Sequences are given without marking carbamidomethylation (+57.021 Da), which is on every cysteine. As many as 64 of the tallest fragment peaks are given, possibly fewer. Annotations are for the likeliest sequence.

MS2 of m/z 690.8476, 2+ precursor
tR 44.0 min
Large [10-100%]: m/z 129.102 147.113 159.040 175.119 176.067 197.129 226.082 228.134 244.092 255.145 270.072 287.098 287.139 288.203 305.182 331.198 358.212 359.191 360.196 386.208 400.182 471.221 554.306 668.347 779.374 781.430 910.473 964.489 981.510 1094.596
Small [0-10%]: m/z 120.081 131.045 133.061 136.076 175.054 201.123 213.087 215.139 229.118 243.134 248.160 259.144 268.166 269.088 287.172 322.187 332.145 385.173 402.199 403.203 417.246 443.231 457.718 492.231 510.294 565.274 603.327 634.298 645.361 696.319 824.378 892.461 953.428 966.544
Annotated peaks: y1 at 175.119 | y2 at 288.203 | y3 at 417.246 | y4 at 554.306 | y5 at 668.347 | y6 at 781.430 | y7 at 910.473 | y8 at 981.510 | y9 at 1094.596 | b1 at 159.040 | b2 at 287.098 | b3 at 400.182 | b4 at 471.221 | y7-H2O at 892.461 | y8-NH3 at 964.489 | b2-H2O at 269.088 | b2-NH3 at 270.072 | b6-NH3 at 696.319 | a1 at 131.045 | int. EL-CO at 215.139 | int. LN at 228.134 | int. EL at 243.134
First choice: (+43.01)-DQIAELNHELR
Confidence in the match: 0.99
Theoretical neutral mass: 1379.6793 Da; Precursor error: +0.9 ppm; Share of listed intensity explained: 55%; Backbone bonds with an ion: 10 of 10; From protein: Ecotropic viral integration site 5 protein homolog (EVI5, O60447); Residues: 698-708

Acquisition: The biological source of the sample is Homo sapiens. Sample details: clinical group: histologically normal; time: adult; material: monocytes; extract: basic reversed-phase peptide fractionation; method: basic reversed-phase fractionation, LTQ Orbitrap Elite; fraction: 26. Peptides were produced with trypsin as the protease. The experiment used HCD for fragmentation.